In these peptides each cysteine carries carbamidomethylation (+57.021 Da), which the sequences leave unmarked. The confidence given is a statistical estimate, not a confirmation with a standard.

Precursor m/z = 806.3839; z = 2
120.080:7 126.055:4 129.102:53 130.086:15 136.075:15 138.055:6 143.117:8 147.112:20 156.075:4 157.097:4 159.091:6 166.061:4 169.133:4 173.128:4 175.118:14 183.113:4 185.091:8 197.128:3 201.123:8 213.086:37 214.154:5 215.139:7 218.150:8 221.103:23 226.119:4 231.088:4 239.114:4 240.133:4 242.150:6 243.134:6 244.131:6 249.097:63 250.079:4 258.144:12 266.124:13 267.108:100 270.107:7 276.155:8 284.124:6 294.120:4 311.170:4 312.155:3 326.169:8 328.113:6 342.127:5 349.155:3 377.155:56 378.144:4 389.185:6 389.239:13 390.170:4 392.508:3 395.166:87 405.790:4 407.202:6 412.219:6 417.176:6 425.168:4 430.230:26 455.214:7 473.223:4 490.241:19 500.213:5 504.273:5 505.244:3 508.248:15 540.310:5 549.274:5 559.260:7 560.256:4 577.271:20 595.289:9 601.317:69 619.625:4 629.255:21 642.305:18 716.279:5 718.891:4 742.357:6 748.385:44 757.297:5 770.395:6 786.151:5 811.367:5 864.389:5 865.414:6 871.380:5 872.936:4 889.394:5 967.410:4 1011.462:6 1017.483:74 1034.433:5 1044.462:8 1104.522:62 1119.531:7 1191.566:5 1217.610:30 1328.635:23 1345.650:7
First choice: EHQISPGDFPDIEK, secure
Error: -2.7 ppm
Intensity explained: 74%
Backbone bonds with an ion: 10 of 13
Peaks accounted for: Imm-F 120.080, y1-H2O 129.102, y1-NH3 130.086, y1 147.112, int(SP-CO) 157.097, int(IS-CO) 173.128, int(IS-H2O) 183.113, int(SP) 185.091, int(IS) 201.123, int(PD) 213.086, int(QI-CO) 214.154, int(IE-CO) 215.139, a2 239.114, int(QI) 242.150, int(IE) 243.134, b2-H2O 249.097, y2-H2O 258.144, int(HQ) 266.124, b2 267.108, int(PGD) 270.107, y2 276.155, int(PDI) 326.169, b3-H2O 377.155, b3-NH3 378.144, y3 389.239, b3 395.166, int(PGDF) 417.176, int(PDIE) 455.214, b4-H2O 490.241, y4 504.273, b4 508.248, b5-H2O 577.271, b5 595.289, y5 601.317, int(PGDFPD) 629.255, y6 748.385, b8 864.389, b9 1011.462, y9 1017.483, y10 1104.522, y11 1217.610, y12-NH3 1328.635, y12 1345.650

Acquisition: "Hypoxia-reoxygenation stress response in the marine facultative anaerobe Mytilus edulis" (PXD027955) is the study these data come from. The sample originates from Mytilus edulis. Recorded for this sample: material: digestive gland mitochondria; extract: phosphoprotein enrichment; treatment: normoxic control. The proteins underwent trypsin digestion. The mass spectrometer used for acquisition was Q Exactive.